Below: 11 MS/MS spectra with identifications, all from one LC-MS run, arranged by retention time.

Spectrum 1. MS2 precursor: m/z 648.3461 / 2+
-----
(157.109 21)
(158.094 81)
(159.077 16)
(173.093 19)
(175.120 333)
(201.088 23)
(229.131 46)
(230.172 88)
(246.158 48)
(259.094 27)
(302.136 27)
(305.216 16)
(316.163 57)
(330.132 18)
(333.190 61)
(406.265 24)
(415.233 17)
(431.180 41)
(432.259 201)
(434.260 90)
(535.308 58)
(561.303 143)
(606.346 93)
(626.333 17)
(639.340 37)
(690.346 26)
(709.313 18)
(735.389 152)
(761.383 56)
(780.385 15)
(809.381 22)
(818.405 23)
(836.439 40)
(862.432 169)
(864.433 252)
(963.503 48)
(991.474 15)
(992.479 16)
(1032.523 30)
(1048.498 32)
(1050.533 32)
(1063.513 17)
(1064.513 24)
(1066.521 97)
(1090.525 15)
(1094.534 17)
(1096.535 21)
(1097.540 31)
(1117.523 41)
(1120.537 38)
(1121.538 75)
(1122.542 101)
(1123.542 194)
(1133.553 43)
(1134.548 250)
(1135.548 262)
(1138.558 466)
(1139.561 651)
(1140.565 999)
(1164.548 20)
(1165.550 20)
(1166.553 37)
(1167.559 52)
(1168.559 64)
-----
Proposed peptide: [+304.2071]-ETAEEVSAR
Assignment confidence: 99%
Theoretical neutral mass: 1294.6689 Da
Precursor mass error: +6.7 ppm
Measured neutral mass: 1294.678 Da
Peak labels:
175.120,y1
864.433,b5
432.259,y4
862.432,y8
735.389,b4
561.303,y5
606.346,b3
434.260,b1
158.094,y1-NH3
333.190,y3
535.308,b2
316.163,y3-NH3
761.383,y7
246.158,y2
963.503,b6
229.131,y2-NH3
431.180,internal-TAEE
836.439,a5
639.340,prec-H2O²⁺
1050.533,b7
1032.523,b7-H2O
302.136,internal-TAE
690.346,y6
406.265,a1
157.109,y1-H2O
330.132,internal-AEE
415.233,y4-NH3
305.216,cleaved tag

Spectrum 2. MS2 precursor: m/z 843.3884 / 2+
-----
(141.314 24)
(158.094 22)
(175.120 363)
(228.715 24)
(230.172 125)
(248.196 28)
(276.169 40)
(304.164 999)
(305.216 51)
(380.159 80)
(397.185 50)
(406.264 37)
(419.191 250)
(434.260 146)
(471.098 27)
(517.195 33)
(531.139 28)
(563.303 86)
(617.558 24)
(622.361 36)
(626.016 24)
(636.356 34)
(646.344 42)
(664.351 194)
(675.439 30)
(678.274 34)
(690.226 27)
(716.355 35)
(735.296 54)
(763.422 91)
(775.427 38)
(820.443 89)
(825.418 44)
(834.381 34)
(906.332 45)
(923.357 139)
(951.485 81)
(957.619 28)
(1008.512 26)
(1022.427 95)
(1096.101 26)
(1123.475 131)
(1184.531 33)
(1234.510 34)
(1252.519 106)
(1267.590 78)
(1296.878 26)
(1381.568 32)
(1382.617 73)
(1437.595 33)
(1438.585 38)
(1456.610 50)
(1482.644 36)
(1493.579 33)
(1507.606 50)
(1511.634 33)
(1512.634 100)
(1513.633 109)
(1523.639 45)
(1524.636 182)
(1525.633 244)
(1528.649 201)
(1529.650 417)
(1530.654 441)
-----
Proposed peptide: [+304.2071]-EETVGMGGSDDER
Assignment confidence: 99%
Theoretical neutral mass: 1684.7535 Da
Precursor mass error: +5.2 ppm
Measured neutral mass: 1684.762 Da
Peak labels:
304.164,y2
175.120,y1
419.191,y3
664.351,b3
434.260,b1
923.357,y9
1123.475,y11
1252.519,y12
1022.427,y10
763.422,b4
820.443,b5
563.303,b2
951.485,b6
1267.590,b10
1382.617,b11
735.296,y7
305.216,cleaved tag
906.332,y9-NH3
646.344,b3-H2O
406.264,a1
834.381,prec-H2O²⁺
636.356,a3
1234.510,y12-H2O
678.274,y6
517.195,y4-NH3
1008.512,b7
158.094,y1-NH3

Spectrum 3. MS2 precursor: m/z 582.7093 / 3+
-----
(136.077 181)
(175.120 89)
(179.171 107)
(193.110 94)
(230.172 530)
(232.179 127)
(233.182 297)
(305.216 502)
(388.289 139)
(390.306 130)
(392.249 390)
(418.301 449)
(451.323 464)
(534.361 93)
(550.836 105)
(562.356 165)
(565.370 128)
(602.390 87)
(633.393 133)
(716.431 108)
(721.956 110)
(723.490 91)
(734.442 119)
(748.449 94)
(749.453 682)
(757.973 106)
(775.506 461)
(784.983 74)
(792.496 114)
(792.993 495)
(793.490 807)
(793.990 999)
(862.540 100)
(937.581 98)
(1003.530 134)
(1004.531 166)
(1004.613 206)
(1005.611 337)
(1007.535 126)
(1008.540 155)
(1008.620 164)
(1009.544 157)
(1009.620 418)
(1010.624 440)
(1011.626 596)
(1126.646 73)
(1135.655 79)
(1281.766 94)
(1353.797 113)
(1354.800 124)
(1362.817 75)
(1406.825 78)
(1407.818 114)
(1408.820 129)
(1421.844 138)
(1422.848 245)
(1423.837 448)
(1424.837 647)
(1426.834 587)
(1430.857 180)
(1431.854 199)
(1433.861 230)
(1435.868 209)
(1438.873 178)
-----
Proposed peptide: [+304.2071]-SGLATEK[+304.2071]K[+304.2071]
Assignment confidence: 90%
Theoretical neutral mass: 1745.0869 Da
Precursor mass error: +11.0 ppm
Measured neutral mass: 1745.106 Da
Peak labels:
305.216,cleaved tag
451.323,y1
392.249,b1
562.356,b3
633.393,b4
734.442,b5
716.431,b5-H2O
534.361,a3

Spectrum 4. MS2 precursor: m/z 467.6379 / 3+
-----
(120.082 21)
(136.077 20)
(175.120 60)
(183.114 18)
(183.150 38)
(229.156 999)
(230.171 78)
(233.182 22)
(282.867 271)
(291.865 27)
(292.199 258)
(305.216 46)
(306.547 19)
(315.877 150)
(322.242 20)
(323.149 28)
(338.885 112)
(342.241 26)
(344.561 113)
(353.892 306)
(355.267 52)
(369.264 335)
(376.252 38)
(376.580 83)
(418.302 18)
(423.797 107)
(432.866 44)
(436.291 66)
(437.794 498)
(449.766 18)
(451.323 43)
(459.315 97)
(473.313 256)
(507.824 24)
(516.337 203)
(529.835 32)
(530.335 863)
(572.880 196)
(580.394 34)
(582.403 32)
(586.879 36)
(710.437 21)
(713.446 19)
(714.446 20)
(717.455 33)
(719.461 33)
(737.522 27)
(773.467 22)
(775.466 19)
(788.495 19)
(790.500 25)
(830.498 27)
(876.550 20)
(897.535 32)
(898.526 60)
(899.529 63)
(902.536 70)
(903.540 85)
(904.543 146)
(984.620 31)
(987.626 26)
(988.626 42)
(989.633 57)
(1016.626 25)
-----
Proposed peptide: [+304.2071]-K[+304.2071]HANIPL
Assignment confidence: 85%
Theoretical neutral mass: 1399.8797 Da
Precursor mass error: +8.7 ppm
Measured neutral mass: 1399.892 Da
Peak labels:
229.156,y2
530.335,b4²⁺
437.794,b2²⁺
369.264,b1²⁺
473.313,b3²⁺
305.216,cleaved tag
586.879,b5²⁺
323.149,internal-HAN
737.522,b1
342.241,y3

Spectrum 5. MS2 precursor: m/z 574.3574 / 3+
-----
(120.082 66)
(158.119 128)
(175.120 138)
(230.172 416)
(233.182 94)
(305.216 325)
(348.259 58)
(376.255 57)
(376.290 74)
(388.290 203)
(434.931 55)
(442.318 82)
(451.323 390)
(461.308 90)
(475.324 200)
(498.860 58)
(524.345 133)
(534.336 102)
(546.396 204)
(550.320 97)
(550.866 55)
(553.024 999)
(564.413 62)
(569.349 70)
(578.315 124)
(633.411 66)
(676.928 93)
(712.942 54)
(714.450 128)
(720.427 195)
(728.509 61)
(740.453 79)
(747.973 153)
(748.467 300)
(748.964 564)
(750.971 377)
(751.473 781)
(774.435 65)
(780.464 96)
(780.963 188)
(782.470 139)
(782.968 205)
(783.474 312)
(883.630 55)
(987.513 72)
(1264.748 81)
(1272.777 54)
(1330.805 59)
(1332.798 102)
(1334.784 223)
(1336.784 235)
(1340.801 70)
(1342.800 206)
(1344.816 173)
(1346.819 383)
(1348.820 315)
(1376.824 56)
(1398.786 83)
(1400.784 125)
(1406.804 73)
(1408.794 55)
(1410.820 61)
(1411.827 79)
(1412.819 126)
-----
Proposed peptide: [+304.2071]-SGEM[+15.9949]IK[+304.2071]K[+304.2071]
Assignment confidence: 90%
Theoretical neutral mass: 1720.0375 Da
Precursor mass error: +7.5 ppm
Measured neutral mass: 1720.050 Da
Peak labels:
553.024,prec-CH4SO³⁺
451.323,y1
305.216,cleaved tag
578.315,b3
550.320,a3
442.318,y2²⁺
774.435,b5-CH4SO
498.860,y3²⁺
883.630,y2

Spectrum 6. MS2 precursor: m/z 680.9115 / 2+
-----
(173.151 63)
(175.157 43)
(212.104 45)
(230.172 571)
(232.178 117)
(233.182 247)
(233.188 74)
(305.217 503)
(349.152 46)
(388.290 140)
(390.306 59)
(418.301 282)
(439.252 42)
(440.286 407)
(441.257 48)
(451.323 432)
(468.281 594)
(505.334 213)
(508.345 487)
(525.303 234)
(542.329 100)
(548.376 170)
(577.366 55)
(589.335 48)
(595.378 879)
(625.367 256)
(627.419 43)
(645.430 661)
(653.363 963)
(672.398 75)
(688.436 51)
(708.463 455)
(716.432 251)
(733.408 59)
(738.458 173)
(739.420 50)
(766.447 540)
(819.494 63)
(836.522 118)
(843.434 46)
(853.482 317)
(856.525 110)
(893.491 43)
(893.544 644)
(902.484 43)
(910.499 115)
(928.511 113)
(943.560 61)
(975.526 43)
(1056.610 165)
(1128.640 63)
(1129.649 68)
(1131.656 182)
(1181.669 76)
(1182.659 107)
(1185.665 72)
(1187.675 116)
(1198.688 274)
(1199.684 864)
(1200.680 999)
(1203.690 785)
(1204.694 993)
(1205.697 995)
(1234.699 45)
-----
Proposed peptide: [+304.2071]-YGQLSGK[+304.2071]
Assignment confidence: 99%
Theoretical neutral mass: 1359.8007 Da
Precursor mass error: +5.7 ppm
Measured neutral mass: 1359.808 Da
Peak labels:
653.363,b3
595.378,y3
893.544,y6
468.281,b1
766.447,b4
305.217,cleaved tag
508.345,y2
708.463,y4
451.323,y1
440.286,a1
853.482,b5
625.367,a3
525.303,b2
836.522,y5
910.499,b6
672.398,prec-NH3²⁺
819.494,y5-NH3
577.366,y3-H2O

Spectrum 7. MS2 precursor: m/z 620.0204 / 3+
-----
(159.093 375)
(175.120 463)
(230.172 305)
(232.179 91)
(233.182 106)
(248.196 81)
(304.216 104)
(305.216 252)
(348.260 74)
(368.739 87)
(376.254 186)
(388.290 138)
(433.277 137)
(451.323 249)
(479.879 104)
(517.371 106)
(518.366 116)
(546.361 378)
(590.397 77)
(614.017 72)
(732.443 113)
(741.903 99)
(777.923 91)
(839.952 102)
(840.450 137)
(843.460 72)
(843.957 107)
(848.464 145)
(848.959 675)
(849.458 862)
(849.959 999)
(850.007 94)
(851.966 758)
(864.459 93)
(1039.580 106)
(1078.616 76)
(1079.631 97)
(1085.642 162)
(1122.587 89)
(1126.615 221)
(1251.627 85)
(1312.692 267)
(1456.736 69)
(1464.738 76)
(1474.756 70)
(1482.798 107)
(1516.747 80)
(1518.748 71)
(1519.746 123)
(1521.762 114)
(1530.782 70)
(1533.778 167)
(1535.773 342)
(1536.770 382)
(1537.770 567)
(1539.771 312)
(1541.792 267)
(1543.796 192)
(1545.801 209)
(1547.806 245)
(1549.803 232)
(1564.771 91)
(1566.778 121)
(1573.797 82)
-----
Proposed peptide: [+304.2071]-AGLWSSSEEK[+304.2071]R
Assignment confidence: 99%
Theoretical neutral mass: 1857.0242 Da
Precursor mass error: +8.2 ppm
Measured neutral mass: 1857.039 Da
Peak labels:
175.120,y1
546.361,b3
159.093,imm(W)
1312.692,y8
305.216,cleaved tag
1126.615,y7
376.254,b1
433.277,b2
518.366,a3
732.443,b4
1482.798,y10
1039.580,y6
304.216,y2²⁺
741.903,y10²⁺
1122.587,b8
368.739,y3²⁺
1251.627,b9
590.397,y2-NH3
348.260,a1
614.017,prec-H2O³⁺

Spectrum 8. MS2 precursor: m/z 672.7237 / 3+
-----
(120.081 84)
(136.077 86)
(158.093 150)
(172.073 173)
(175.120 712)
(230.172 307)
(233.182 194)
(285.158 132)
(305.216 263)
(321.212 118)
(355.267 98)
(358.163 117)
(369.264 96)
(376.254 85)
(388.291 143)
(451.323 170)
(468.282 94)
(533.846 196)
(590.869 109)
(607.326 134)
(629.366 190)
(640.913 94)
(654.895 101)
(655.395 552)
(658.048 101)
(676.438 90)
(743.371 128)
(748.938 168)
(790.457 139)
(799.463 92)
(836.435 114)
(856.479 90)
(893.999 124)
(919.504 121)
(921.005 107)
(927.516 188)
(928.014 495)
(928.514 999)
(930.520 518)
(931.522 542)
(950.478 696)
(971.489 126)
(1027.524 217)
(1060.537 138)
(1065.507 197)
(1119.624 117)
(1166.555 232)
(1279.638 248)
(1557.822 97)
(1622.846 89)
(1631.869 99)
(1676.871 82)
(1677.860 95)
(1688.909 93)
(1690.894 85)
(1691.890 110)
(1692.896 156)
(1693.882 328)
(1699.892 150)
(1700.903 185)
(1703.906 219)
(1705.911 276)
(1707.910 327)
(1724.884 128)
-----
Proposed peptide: [+304.2071]-K[+304.2071]LTDNQTSTMIR
Assignment confidence: 99%
Theoretical neutral mass: 2015.1331 Da
Precursor mass error: +8.0 ppm
Measured neutral mass: 2015.149 Da
Peak labels:
175.120,y1
950.478,y8
305.216,cleaved tag
1279.638,y11
1166.555,y10
1065.507,y9
533.846,b4²⁺
748.938,b8²⁺
158.093,y1-NH3
790.457,b9-H2O²⁺
607.326,y5
836.435,y7
590.869,b5²⁺
654.895,b6²⁺
369.264,b1²⁺
799.463,b9²⁺

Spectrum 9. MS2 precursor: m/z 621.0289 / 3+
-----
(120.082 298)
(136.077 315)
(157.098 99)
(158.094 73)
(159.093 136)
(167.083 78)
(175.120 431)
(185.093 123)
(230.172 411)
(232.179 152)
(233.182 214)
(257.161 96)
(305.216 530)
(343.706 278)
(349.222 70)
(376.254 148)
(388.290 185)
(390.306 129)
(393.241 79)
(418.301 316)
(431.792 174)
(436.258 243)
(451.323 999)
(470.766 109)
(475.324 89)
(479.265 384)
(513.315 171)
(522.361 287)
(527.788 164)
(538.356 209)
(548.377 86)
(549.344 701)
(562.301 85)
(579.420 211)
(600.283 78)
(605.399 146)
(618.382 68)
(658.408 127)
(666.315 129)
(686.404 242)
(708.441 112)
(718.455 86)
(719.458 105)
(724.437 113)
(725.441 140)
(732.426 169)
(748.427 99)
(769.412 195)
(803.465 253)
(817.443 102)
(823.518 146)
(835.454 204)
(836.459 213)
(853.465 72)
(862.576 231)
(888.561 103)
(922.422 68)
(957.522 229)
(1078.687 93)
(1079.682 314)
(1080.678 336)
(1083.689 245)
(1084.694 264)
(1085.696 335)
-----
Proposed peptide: [+304.2071]-LAENAHNVWAK[+304.2071]
Assignment confidence: 99%
Theoretical neutral mass: 1860.0503 Da
Precursor mass error: +7.8 ppm
Measured neutral mass: 1860.065 Da
Peak labels:
451.323,y1
305.216,cleaved tag
418.301,b1
522.361,y2
803.465,b5
732.426,b4
527.788,b7²⁺
159.093,imm(W)
390.306,a1
708.441,y3
470.766,b6²⁺
618.382,b3

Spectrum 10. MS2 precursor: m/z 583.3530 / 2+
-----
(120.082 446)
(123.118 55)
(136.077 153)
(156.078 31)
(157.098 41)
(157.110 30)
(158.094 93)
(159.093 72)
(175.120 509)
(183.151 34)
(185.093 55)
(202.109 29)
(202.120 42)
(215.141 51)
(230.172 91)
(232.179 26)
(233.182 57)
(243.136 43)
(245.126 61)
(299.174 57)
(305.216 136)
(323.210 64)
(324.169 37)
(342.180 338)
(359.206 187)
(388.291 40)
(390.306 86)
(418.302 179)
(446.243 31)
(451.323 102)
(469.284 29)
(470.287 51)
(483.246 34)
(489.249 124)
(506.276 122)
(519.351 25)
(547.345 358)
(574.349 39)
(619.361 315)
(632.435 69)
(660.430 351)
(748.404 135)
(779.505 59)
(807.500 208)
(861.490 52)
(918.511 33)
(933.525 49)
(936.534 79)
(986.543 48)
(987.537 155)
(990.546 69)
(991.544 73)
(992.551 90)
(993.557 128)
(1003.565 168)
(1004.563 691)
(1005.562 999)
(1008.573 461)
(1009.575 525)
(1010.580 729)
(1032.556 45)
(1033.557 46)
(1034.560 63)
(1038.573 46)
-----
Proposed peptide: [+304.2071]-IEIFPSR
Assignment confidence: 98%
Theoretical neutral mass: 1164.6827 Da
Precursor mass error: +7.5 ppm
Measured neutral mass: 1164.691 Da
Peak labels:
175.120,y1
120.082,imm(F)
547.345,b2
660.430,b3
342.180,y3-NH3
619.361,y5
807.500,b4
359.206,y3
418.302,b1
305.216,cleaved tag
748.404,y6
489.249,y4-NH3
506.276,y4
158.094,y1-NH3
390.306,a1
632.435,a3
245.126,y2-NH3
779.505,a4
574.349,prec-H2O²⁺
157.110,y1-H2O
519.351,a2

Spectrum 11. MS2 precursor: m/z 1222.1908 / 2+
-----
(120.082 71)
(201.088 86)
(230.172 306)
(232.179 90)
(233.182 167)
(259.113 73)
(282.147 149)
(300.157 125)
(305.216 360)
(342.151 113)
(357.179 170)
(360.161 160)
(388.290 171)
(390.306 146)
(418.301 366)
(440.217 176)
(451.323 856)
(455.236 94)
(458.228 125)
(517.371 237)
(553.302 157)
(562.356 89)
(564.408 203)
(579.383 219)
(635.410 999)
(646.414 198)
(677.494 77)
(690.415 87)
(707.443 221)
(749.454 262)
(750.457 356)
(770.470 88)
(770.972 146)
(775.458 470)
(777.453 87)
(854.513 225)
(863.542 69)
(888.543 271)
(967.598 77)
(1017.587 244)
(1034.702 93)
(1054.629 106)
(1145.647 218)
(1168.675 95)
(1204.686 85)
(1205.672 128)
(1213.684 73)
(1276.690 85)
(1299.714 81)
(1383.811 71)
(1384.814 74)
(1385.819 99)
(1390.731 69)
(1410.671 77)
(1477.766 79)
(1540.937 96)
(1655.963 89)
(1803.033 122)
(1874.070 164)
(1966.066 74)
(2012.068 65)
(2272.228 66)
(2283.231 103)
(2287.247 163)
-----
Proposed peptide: [+42.0106]-ASVGTLAFDEYGRPFLIIK[+304.2071]
Assignment confidence: 99%
Theoretical neutral mass: 2442.3483 Da
Precursor mass error: +7.7 ppm
Measured neutral mass: 2442.367 Da
Peak labels:
451.323,y1
305.216,cleaved tag
564.408,y2
440.217,b5-H2O
357.179,b4
553.302,b6-H2O
282.147,b3-H2O
770.972,y10²⁺ iso1
300.157,b3
458.228,b5
1034.702,y6
770.470,y10²⁺
201.088,b2
677.494,y3
1213.684,prec-NH3²⁺
120.082,imm(F)

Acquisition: Sampled organism(s): Mus musculus. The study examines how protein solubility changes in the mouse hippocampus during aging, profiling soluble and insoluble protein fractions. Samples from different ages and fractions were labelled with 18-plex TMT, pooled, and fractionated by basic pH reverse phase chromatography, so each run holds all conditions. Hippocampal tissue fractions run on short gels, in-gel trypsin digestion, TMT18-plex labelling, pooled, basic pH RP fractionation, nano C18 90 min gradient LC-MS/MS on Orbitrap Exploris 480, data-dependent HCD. Sample conditions: run type: fraction series; material: hippocampus; fraction: 8. The digesting enzyme was trypsin. Acquisition: HCD on Orbitrap Exploris 480.